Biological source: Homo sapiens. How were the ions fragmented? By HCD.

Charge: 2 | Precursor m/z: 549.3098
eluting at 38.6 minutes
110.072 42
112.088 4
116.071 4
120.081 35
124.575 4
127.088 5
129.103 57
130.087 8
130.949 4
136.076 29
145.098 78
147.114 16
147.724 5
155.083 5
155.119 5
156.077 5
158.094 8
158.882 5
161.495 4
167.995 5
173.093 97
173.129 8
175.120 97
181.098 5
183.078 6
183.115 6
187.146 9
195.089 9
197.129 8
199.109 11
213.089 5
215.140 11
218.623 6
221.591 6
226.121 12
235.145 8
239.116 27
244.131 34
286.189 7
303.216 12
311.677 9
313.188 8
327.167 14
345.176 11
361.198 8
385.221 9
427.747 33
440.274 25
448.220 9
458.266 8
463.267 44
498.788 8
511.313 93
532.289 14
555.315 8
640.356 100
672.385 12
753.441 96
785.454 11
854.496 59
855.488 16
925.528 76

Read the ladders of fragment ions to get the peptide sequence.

For precursor m/z 549.3098 and charge 2+: neutral mass 1096.605 Da.

y ladder from the C-terminus, baseline water + proton = 19.018:
y1 175.120: +156.102 = R
y2 303.216: +128.096 = K
y3 440.274: +137.058 = H
y4 511.313: +71.039 = A
y5 640.356: +129.043 = E
y6 753.441: +113.085 = L/I
y7 854.496: +101.055 = T
y8 925.528: +71.032 = A
Step from the last y ion to MH+: 172.08 = a gap, perhaps A + T

The b series is read from the N-terminus and starts from a proton (1.007):
b2 173.093: +172.086 = a gap, perhaps A + T
b3 244.131: +71.038 = A
b4 345.176: +101.045 = T
b5 458.266: +113.090 = L/I

What the steps support is {172.086}ATLEAHKR; they leave the rest open. Each L may be isoleucine.

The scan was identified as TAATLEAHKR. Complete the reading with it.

172.086: TA, 172.085 by calculation
The whole peptide comes to 1096.599 Da, against 1096.605 measured.

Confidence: 99%
What each peak is: immonium H (110.072), immonium R-NH3 (112.088), a2 (145.098), b2-H2O (155.083), y1-NH3 (158.094), b2 (173.093), y1 (175.120), int(TL-CO) (187.146), int(TL-H2O) (197.129), int(TL) (215.140), b3-H2O (226.121), b3 (244.131), y2-NH3 (286.189), y2 (303.216), y5-H2O(2+) (311.677), b4-H2O (327.167), b4 (345.176), y7(2+) (427.747), y3 (440.274), b5 (458.266), y8(2+) (463.267), y9(2+) (498.788), y4 (511.313), y5 (640.356), y6 (753.441), y7 (854.496), y8 (925.528)